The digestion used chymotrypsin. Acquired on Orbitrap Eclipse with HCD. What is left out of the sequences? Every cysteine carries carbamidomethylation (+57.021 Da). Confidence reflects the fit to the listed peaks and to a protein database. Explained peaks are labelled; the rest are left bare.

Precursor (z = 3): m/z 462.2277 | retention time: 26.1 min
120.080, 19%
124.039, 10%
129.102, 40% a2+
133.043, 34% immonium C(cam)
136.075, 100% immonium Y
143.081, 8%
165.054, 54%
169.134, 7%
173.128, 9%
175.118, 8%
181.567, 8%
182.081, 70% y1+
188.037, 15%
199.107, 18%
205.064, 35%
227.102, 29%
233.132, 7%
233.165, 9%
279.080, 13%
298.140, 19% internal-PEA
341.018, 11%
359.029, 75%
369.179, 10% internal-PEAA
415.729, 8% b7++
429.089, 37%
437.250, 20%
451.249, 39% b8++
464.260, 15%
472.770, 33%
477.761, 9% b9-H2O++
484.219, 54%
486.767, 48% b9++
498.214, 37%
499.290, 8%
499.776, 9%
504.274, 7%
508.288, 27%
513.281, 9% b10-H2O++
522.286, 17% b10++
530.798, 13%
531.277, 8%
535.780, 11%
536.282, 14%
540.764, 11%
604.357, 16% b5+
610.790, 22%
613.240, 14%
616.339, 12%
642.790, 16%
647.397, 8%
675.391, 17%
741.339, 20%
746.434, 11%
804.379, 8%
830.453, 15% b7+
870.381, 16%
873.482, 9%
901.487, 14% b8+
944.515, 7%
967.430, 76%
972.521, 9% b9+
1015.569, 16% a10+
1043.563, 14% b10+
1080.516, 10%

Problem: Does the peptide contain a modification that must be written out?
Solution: No, none to report.

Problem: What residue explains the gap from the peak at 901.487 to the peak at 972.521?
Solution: For a gap of 71.034, the match is alanine (A), with residue mass 71.037.

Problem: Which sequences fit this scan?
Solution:
1. VGRKYPEAAACY, very strong, 99%
Apparently also in the isolation window: VGM[Oxidation]LPEKDCRY (3+), giving y3+ 498.21, y4+ 613.24, y5+ 741.34, y6+ 870.38, y7+ 967.43, y8+ 1080.52